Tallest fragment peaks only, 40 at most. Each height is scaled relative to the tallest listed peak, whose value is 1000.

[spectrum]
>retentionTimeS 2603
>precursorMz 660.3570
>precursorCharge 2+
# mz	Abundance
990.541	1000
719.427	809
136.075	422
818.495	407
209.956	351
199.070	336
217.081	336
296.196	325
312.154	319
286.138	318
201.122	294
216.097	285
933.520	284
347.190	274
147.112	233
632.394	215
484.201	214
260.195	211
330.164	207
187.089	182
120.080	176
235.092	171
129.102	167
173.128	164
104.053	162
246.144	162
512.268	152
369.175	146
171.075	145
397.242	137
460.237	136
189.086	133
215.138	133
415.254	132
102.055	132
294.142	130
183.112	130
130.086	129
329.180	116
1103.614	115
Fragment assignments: 147.112: y1 +K, 260.195: y2 +L, 632.394: y6, 719.427: y7 +S, 818.495: y8 +V, 933.520: y9 +D, 990.541: y10 +G, 1103.614: y11 +L, 217.081: b2 +ES, 330.164: b3 +L, 129.102: y1-18, 130.086: y1-17, 199.070: b2-18, 312.154: b3-18, 369.175: b4-18, 484.201: b5-18, 102.055: a1, 189.086: a2, 173.128: int(SL-28), 183.112: int(SL-18), 201.122: int(SL), 286.138: int(LGD)
Rank 1: ESLGDVSTTAVLK
Match probability: 99%
Elemental formula: C56H98N14O22
Precursor error: +1.1 ppm
Precursor neutral mass: 1318.699 Da

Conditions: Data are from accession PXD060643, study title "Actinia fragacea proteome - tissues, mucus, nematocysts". Species sampled: Actinia fragacea. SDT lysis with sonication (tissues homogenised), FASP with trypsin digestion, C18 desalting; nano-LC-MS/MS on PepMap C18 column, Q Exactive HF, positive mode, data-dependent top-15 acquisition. Digestion of the proteins employed trypsin. Spectrometer: Q Exactive HF.